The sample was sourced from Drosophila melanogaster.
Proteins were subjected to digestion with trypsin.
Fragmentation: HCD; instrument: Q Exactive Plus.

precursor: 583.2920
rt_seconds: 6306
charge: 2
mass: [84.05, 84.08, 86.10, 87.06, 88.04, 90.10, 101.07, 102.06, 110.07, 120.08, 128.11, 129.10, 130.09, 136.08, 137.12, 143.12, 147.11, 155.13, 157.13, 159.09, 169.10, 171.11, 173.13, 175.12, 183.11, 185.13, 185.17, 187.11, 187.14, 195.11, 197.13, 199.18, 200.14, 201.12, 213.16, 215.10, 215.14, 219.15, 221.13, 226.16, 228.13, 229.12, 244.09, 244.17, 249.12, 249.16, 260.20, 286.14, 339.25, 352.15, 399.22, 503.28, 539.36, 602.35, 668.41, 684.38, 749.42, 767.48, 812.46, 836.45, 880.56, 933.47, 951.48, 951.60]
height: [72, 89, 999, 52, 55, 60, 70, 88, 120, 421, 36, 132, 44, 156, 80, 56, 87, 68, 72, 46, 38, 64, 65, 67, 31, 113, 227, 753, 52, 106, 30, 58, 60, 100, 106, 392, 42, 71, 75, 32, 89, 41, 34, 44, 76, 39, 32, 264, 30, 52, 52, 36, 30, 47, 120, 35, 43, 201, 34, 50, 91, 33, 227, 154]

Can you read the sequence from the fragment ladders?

The neutral mass calculated from the precursor m/z 583.2920 and charge 2+ is 1164.569 Da.

Series: y; read from: C-terminus; start: water plus a proton (19.018):
y1 147.11: +128.09 = K
y2 260.20: +113.09 = L/I
y4 503.28: +243.08 = maybe D + Q, or E + N; order not shown
y5 602.35: +99.07 = V
y6 749.42: +147.07 = F
y7 836.45: +87.03 = S
y8 951.48: +115.03 = D
Subtracting the last y ion from MH+: 214.10 = maybe D + V; order not shown

Together the steps give [gap 214.10]DSFV[gap 243.08]LK, with each open stretch written as its mass. Leu and Ile weigh the same, so both are written L.

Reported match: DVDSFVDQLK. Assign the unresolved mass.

DV accounts for the 214.10 gap (calc. 214.095).
DQ accounts for the 243.08 gap (calc. 243.086).
Its calculated mass is 1164.566 Da, and the precursor gives 1164.569.

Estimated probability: 99%
Peak identities:
* 84.05 = imm. Q-NH3
* 84.08 = imm. K-NH3
* 86.10 = imm. L/I
* 88.04 = a1+
* 101.07 = imm. Q
* 120.08 = imm. F
* 129.10 = y1-H2O+
* 130.09 = y1-NH3+
* 147.11 = y1+
* 187.11 = a2+
* 215.10 = b2+
* 244.09 = int DQ
* 260.20 = y2+
* 503.28 = y4+
* 602.35 = y5+
* 749.42 = y6+
* 836.45 = y7+
* 933.47 = y8-H2O+
* 951.48 = y8+